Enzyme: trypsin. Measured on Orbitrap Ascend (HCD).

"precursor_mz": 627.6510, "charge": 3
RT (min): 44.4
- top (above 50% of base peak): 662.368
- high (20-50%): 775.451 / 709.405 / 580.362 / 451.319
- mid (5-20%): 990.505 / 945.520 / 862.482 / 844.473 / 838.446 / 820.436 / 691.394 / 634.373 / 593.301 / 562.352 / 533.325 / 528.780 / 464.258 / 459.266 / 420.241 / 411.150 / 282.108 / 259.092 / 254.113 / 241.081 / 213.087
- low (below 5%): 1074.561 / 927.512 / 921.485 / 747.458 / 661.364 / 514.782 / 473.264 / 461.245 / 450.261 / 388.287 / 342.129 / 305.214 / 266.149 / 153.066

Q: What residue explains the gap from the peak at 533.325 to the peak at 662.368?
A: The gap equals 129.043 and corresponds to glutamate (E), which has a residue mass of 129.043.

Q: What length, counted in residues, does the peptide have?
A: It has 10 residues.

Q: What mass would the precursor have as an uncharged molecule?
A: The neutral mass is 1879.931 Da, from (m/z − 1.00728) × 3.

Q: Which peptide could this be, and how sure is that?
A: (+304.21)-DIEIST(+79.97)EEEK(+304.21) 95%

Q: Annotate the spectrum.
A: internal EE-H2O 241.081 | internal EE 259.092 | whole tag 305.214 | b1 420.241 | y1 451.319 | y5-H3PO4²⁺ 461.245 | b2 533.325 | y2-H2O 562.352 | y2 580.362 | a3 634.373 | b3 662.368 | y3-H2O 691.394 | y3 709.405 | a4 747.458 | b4 775.451 | y4-H2O 820.436 | y4 838.446 | b5-H2O 844.473 | b5 862.482 | y5-H3PO4 921.485 | b6-H3PO4 945.520 | b7-H3PO4 1074.561

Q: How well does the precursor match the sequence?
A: Since the calculated m/z is 627.6510, the error works out to -0.1 ppm.

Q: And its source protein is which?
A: La-related protein 7 (LARP7, Q4G0J3), residues 333 to 342.